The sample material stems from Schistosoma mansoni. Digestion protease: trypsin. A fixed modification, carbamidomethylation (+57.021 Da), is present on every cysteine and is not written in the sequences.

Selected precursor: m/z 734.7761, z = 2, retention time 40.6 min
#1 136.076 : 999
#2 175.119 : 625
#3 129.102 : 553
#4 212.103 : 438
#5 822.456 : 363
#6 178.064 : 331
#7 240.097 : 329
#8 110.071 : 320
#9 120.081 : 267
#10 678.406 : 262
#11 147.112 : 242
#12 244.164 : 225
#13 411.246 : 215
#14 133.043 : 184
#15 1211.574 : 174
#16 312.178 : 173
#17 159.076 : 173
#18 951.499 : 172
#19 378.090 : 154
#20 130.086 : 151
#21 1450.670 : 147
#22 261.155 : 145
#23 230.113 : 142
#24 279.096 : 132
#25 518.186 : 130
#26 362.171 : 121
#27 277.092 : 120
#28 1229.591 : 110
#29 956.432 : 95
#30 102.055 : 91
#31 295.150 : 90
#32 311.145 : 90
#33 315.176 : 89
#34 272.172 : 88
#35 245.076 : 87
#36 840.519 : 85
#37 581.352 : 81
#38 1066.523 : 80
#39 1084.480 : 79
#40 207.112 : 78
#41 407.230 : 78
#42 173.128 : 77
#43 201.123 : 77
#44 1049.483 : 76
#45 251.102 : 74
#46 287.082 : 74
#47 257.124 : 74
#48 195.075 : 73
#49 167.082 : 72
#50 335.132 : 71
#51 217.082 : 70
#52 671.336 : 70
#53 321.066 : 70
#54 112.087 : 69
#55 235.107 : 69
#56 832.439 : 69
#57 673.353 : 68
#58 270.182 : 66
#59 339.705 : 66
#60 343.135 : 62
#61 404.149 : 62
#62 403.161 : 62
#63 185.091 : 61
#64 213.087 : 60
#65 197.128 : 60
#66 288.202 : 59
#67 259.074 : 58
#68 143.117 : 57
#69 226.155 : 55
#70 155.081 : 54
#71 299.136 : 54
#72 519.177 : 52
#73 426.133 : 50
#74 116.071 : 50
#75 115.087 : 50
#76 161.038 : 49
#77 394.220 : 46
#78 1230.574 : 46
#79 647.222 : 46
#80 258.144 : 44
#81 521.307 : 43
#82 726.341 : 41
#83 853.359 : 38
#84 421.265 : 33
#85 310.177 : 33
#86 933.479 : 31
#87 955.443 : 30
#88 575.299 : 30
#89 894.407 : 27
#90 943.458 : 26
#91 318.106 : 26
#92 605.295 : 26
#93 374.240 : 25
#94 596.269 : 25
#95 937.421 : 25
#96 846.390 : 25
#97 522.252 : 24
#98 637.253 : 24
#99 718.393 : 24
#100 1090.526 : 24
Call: CCGATSYM[Oxidation]DYPK
Reliability: probable
Also possible: -
Formula: C60H89N15O22S3; Theoretical neutral mass: 1467.5469 Da; Mass error: -6.3 ppm; Matched intensity: 25%; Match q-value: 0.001; Taxon: Schistosoma mansoni; Measured neutral mass: 1467.538 Da; Residues whose order the peaks leave open: A4-M8
Marked peaks: 129.102 -> y1-H2O, 130.086 -> y1-NH3, 133.043 -> a1, 136.076 -> Y immonium, 147.112 -> y1, 226.155 -> y2-H2O, 244.164 -> y2, 321.066 -> b2, 378.090 -> b3, 407.230 -> y3, 522.252 -> y4, 956.432 -> y8-CH4SO